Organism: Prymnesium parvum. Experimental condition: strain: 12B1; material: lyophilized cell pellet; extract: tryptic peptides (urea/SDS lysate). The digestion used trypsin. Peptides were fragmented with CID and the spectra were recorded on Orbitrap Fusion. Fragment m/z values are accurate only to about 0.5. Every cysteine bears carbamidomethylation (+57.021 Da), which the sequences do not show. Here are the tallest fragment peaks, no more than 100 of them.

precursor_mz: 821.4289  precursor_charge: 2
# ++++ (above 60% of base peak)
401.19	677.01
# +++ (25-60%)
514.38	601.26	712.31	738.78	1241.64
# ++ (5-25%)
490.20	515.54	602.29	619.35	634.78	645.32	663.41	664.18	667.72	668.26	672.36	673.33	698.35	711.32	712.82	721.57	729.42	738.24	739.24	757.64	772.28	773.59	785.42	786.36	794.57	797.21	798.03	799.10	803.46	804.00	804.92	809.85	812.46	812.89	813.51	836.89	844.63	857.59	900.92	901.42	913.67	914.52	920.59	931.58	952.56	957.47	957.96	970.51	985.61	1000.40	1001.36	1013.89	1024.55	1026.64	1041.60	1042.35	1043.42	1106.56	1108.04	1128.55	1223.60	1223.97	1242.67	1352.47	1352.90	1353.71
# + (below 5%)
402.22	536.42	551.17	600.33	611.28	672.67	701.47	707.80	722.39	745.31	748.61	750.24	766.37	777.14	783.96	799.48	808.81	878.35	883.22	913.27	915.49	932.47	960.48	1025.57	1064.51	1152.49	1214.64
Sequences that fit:
#1 AFAPNDLQLASLPER (99%)
Monoisotopic mass: 1640.8522 Da; Precursor error: -5.5 ppm; Matched intensity: 44%; Backbone bonds with an ion: 8 of 14; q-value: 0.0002; Taxon: Prymnesium parvum; Neutral mass: 1640.843 Da
Labelled peaks: {"y3": 401.19, "y4": 514.38, "y5": 601.26, "y6": 672.36, "y7": 785.42, "y9": 1026.64, "y12²⁺": 677.01, "b7": 729.42, "b9": 970.51, "b10": 1041.60, "b11": 1128.55, "b12": 1241.64, "b7-H2O": 711.32, "b9-H2O": 952.56, "b10-NH3": 1024.55, "b12-H2O": 1223.60, "b7-NH3 or y13²⁺": 712.31, "p-H2O²⁺": 812.46, "y3 13C": 402.22, "y4 13C": 515.54, "y5 13C": 602.29, "b10-NH3 13C": 1025.57, "b12 13C": 1242.67}